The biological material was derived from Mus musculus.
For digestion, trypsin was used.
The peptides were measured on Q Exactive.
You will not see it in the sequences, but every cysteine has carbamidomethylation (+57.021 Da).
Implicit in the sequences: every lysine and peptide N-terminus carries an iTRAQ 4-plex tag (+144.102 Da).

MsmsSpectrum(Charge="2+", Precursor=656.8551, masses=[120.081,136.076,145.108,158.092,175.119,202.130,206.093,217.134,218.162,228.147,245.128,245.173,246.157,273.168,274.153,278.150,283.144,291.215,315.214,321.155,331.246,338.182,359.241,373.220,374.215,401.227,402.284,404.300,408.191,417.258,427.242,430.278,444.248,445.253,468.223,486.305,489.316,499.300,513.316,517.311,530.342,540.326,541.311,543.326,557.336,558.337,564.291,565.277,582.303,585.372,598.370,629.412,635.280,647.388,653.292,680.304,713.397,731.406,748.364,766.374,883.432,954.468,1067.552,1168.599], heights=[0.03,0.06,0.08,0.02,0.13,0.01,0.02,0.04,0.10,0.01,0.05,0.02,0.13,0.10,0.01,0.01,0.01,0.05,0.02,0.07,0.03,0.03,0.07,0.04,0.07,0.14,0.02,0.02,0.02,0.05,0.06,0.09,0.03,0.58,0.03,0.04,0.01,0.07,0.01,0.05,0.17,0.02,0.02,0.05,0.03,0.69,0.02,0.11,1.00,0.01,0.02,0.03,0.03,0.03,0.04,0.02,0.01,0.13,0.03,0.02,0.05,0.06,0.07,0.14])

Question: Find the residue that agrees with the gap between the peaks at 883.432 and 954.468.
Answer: Between the peaks lies a gap of 71.036, matching alanine (A), for which the residue mass is 71.037.

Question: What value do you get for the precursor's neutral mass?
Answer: The value is 1311.696 Da, the product of (m/z − 1.00728) and 2.

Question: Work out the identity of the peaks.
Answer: y1 +R at 175.119, y2 +Y at 338.182, y4 +PF at 582.303, y7 +SVD at 883.432, y8 +A at 954.468, y9 +L at 1067.552, b1 +T at 246.157, b2 +L at 359.241, b3 +A at 430.278, b4 +S at 517.311, b6 +VD at 731.406, y1-NH3 at 158.092, y2-NH3 at 321.155, y3-NH3 at 468.223, y4-H2O at 564.291, y4-NH3 at 565.277, y5-NH3 at 680.304, b4-H2O at 499.300, b5-H2O at 598.370, b6-H2O at 713.397, a1 at 218.162, a2 at 331.246, a3 at 402.284, a4 at 489.316, int. PF-CO at 217.134, int. PF at 245.128, int. PFY at 408.191, immonium F at 120.081, immonium Y at 136.076, tag ion at 145.108

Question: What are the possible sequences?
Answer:
#1 TLASVDPFYR (99%)

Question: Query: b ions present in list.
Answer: b1, b2, b3, b4 and b6.

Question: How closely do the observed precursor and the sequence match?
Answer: The expected m/z is 656.8545, making the error +0.9 ppm.